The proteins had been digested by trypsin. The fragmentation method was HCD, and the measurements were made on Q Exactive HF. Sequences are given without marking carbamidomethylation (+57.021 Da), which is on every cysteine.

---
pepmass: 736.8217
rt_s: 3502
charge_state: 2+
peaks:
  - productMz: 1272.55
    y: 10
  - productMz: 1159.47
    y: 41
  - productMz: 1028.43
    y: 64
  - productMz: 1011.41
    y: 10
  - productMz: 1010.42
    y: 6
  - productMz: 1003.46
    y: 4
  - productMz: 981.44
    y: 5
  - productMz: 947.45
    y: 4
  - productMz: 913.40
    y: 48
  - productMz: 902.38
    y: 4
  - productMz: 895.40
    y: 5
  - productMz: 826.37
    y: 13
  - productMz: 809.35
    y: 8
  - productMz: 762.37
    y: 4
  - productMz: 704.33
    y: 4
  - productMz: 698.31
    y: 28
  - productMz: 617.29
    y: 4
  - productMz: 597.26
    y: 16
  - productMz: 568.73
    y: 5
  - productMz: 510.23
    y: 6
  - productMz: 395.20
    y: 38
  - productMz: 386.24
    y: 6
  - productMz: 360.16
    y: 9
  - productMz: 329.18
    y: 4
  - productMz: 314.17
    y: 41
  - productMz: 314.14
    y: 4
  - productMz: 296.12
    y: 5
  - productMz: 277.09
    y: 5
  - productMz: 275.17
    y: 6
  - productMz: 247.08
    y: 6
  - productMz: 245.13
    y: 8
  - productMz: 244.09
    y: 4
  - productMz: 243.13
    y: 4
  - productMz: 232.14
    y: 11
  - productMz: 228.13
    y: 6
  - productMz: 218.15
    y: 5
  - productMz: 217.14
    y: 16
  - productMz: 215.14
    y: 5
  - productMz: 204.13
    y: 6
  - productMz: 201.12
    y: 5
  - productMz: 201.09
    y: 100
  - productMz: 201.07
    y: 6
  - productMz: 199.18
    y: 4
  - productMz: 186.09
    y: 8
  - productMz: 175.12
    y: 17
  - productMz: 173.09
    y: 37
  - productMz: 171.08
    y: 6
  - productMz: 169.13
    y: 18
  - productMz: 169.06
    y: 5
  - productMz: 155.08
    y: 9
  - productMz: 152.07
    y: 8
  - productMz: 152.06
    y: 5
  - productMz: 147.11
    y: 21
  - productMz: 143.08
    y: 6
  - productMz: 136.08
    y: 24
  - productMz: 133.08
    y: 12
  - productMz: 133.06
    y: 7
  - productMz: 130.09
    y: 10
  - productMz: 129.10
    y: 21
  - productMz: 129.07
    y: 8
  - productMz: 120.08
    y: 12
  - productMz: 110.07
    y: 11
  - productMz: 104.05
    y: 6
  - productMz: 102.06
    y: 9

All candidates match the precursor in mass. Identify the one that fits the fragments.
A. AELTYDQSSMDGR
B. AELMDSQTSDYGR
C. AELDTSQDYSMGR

The answer is B, AELMDSQTSDYGR.

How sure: 99%
Matched peaks: 175.12: y1 | 232.14: y2 | 395.20: y3 | 510.23: y4 | 597.26: y5 | 698.31: y6 | 826.37: y7 | 913.40: y8 | 1028.43: y9 | 1159.47: y10 | 1272.55: y11 | 201.09: b2 | 314.17: b3 | 895.40: y8-H2O | 1010.42: y9-H2O | 1011.41: y9-NH3 | 173.09: a2 | 215.14: int EL-CO | 217.14: int LM-CO | 243.13: int EL | 245.13: int LM | 247.08: int MD | 360.16: int LMD | 102.06: imm E | 104.05: imm M | 136.08: imm Y